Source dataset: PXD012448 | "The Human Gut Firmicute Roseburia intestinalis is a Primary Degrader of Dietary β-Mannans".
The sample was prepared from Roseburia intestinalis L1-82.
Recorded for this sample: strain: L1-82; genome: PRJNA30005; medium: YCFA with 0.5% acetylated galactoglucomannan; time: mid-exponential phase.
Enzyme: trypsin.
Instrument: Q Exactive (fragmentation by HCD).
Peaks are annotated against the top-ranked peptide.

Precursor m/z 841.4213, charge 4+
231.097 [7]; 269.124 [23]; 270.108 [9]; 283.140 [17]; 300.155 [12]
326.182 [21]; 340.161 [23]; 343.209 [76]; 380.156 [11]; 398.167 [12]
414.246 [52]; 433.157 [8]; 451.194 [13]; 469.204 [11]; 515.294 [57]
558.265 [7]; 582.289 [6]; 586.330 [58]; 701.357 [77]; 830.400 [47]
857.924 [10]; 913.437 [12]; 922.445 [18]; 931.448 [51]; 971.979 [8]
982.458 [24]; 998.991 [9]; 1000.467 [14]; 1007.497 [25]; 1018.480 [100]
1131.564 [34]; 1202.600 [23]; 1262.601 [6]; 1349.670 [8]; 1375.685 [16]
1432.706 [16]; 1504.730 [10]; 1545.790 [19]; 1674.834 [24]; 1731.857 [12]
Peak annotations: 231.097 is int(TE), 269.124 is int(GPN), 283.140 is int(PNA), 300.155 is b3, 326.182 is y3-NH3, 340.161 is int(GPNA), 343.209 is y3, 398.167 is int(EGPN), 414.246 is y4, 433.157 is int(STED), 515.294 is y5, 586.330 is y6, 701.357 is y7, 830.400 is y8, 857.924 is b16-NH3(2+), 913.437 is y9-H2O, 931.448 is y9, 971.979 is b18(2+), 998.991 is b19-NH3(2+), 1000.467 is y10-H2O, 1007.497 is b19(2+), 1018.480 is y10, 1131.564 is y11, 1202.600 is y12, 1349.670 is y13, 1432.706 is b13, 1545.790 is b14, 1674.834 is b15, 1731.857 is b16
Interpretation: AVEGTQFESLRDVLEGPNAFAISTEDATAPAR (prob. 0.99)
Modifications: none
Molecular formula: C145H228N40O52
Matched intensity: 87%
Protein match: Large ribosomal subunit protein uL10 (rplJ, C7G6S3)
Taxon: Roseburia intestinalis
Precursor neutral mass: 3361.656 Da